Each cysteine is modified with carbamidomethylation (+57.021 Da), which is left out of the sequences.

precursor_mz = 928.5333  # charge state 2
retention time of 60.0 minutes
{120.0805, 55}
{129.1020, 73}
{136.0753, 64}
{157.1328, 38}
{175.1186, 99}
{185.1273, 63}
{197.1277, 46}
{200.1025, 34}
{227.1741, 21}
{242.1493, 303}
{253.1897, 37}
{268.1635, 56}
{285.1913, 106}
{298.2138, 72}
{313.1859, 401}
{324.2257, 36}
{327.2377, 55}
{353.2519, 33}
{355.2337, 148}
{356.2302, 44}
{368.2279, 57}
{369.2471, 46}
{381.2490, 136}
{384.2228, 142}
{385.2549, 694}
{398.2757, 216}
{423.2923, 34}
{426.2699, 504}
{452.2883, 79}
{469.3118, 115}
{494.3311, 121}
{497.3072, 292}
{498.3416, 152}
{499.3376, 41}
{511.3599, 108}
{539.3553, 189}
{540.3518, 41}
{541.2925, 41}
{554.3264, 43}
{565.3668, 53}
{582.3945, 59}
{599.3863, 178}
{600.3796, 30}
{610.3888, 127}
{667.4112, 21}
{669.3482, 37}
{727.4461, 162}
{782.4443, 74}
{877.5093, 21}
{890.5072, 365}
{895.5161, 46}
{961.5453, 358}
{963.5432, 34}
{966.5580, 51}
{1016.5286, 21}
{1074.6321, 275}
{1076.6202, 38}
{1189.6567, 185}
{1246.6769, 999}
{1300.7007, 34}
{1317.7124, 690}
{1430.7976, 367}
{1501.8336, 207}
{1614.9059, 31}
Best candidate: GAILALAGDLAYQTLPLR 0.99
Modified residues: none; Chemical formula: C85H142N22O24; Precursor error: -2.5 ppm; Order not shown by the fragments: G1-I3, P16-L17
Fragment matches:
{120.0805, 55} none
{129.1020, 73} none
{136.0753, 64} immonium Y
{157.1328, 38} internal-AI-28
{175.1186, 99} y1
{185.1273, 63} internal-AI
{197.1277, 46} none
{200.1025, 34} none
{227.1741, 21} internal-IL
{242.1493, 303} b3
{253.1897, 37} none
{268.1635, 56} none
{285.1913, 106} none
{298.2138, 72} internal-AIL
{313.1859, 401} internal-ALAG
{324.2257, 36} internal-LPL
{327.2377, 55} a4
{353.2519, 33} none
{355.2337, 148} b4
{356.2302, 44} none
{368.2279, 57} y3-17
{369.2471, 46} internal-AILA
{381.2490, 136} none
{384.2228, 142} none
{385.2549, 694} y3
{398.2757, 216} a5
{423.2923, 34} none
{426.2699, 504} b5
{452.2883, 79} none
{469.3118, 115} none
{494.3311, 121} none
{497.3072, 292} none
{498.3416, 152} y4
{499.3376, 41} none
{511.3599, 108} a6
{539.3553, 189} b6
{540.3518, 41} none
{541.2925, 41} none
{554.3264, 43} none
{565.3668, 53} none
{582.3945, 59} a7
{599.3863, 178} y5
{600.3796, 30} none
{610.3888, 127} b7
{667.4112, 21} b8
{669.3482, 37} none
{727.4461, 162} y6
{782.4443, 74} b9
{877.5093, 21} b10-18
{890.5072, 365} y7
{895.5161, 46} b10
{961.5453, 358} y8
{963.5432, 34} none
{966.5580, 51} b11
{1016.5286, 21} none
{1074.6321, 275} y9
{1076.6202, 38} none
{1189.6567, 185} y10
{1246.6769, 999} y11
{1300.7007, 34} none
{1317.7124, 690} y12
{1430.7976, 367} y13
{1501.8336, 207} y14
{1614.9059, 31} y15

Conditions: Species of origin: Homo sapiens. The spectra were recorded with HCD fragmentation.